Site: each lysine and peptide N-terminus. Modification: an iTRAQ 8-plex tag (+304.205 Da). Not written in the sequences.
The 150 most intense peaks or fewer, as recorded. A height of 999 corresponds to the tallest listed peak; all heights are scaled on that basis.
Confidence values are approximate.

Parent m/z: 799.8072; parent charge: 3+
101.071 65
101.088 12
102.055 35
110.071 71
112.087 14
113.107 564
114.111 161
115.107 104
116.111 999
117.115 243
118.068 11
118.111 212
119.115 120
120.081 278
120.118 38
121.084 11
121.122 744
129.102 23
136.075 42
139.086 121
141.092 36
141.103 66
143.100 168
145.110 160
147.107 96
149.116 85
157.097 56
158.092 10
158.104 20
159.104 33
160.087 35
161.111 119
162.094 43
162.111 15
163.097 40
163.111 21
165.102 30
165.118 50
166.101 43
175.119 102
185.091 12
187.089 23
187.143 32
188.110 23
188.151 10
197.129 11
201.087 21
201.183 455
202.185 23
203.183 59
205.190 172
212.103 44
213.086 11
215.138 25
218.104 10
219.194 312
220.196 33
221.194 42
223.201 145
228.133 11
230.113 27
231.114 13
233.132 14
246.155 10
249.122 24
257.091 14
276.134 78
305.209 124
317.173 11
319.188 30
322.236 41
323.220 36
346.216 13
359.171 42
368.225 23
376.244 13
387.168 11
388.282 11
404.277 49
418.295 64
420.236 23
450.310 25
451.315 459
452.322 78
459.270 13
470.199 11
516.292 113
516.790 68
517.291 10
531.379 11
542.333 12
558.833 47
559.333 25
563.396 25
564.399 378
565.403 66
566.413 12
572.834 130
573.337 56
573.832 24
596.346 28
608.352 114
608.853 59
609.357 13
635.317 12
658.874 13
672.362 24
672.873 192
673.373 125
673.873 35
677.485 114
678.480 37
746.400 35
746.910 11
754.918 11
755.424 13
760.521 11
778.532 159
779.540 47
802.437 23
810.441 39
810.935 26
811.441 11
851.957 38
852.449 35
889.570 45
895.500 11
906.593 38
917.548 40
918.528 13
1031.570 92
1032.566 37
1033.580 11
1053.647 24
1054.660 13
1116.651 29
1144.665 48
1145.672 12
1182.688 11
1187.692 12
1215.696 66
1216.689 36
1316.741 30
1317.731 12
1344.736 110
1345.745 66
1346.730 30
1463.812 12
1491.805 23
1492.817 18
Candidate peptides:
#1 VREVENLAEFQTILK - probable
PTMs: only the fixed ones
Chemical formula: C94[13C]14H181N27[15N]2O31
Theoretical neutral mass: 2396.3889 Da
Protein: Thioredoxin (A0A3Q1GDG8)
Organism: Acanthochromis polyacanthus
Measured neutral mass: 2396.400 Da
Order taken from the database: R2-E5
Marked peaks:
Q immonium 101.071
E immonium 102.055
R-NH3 immonium 112.087
reporter 113.107
reporter 114.111
reporter 115.107
reporter 116.111
reporter 117.115
reporter 118.111
reporter 119.115
reporter 120.118
reporter 121.122
cleaved tag 305.209
b1 404.277
y1 451.315
y1 13C 452.322
b5(2+) 459.270
b6(2+) 516.292
b6(2+) 13C 516.790
b6(2+) 13C2 517.291
y2 564.399
y2 13C 565.403
b7(2+) 572.834
b7(2+) 13C 573.337
b8(2+) 608.352
b8(2+) 13C 608.853
b8(2+) 13C2 609.357
b9(2+) 672.873
b9(2+) 13C 673.373
b9(2+) 13C2 673.873
y3 677.485
b10(2+) 746.400
y4-H2O 760.521
y4 778.532
y4 13C 779.540
b11(2+) 810.441
b11(2+) 13C 810.935
b11(2+) 13C2 811.441
b12-H2O(2+) 851.957
y5-NH3 889.570
y5 906.593
b6 1031.570
b6 13C 1032.566
y6 1053.647
y6 13C 1054.660
b7 1144.665
b7 13C 1145.672
y7 1182.688
b8 1215.696
b8 13C 1216.689
a9 1316.741
b9 1344.736
b9 13C 1345.745
a10 1463.812
b10 1491.805
b10 13C 1492.817

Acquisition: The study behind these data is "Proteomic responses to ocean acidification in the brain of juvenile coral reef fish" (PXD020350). The sample was prepared from Acanthochromis polyacanthus. Digestion was done with trypsin. Note that the instrument was Q Exactive HF.